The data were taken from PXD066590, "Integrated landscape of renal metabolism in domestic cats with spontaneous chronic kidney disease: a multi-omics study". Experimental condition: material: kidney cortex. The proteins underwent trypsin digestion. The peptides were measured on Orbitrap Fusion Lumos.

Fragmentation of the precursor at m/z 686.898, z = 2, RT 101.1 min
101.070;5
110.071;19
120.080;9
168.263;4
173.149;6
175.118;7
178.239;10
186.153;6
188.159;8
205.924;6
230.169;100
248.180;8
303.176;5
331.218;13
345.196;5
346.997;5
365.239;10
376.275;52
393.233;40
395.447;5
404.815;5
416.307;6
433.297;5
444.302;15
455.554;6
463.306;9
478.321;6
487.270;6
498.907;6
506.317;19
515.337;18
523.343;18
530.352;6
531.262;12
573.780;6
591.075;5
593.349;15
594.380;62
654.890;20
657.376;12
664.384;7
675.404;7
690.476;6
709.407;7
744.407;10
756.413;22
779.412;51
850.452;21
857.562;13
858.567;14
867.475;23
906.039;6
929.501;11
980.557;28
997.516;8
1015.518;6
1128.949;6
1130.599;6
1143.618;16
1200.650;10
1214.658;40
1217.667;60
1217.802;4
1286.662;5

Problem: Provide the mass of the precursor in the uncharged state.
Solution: First m/z − 1.00728, then × 2: 1371.781 Da.

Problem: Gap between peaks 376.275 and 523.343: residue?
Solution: The gap is 147.068, which matches phenylalanine (F), residue mass 147.068.

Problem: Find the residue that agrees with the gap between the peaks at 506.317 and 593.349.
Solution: The spacing of 87.032 matches serine (S), whose residue mass is 87.032.

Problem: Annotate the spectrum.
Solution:
- immonium F, 120.080
- cleaved tag, 230.169
- a1, 365.239
- y1, 376.275
- b1, 393.233
- a2, 478.321
- b2, 506.317
- y2, 523.343
- b3, 593.349
- y3, 594.380
- b4, 664.384
- y4, 709.407
- b5, 779.412
- b6, 850.452
- y6, 867.475
- y7, 980.557
- b7, 997.516

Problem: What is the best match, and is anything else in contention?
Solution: [+229.1629]-YLSADAFK[+229.1629] - almost certain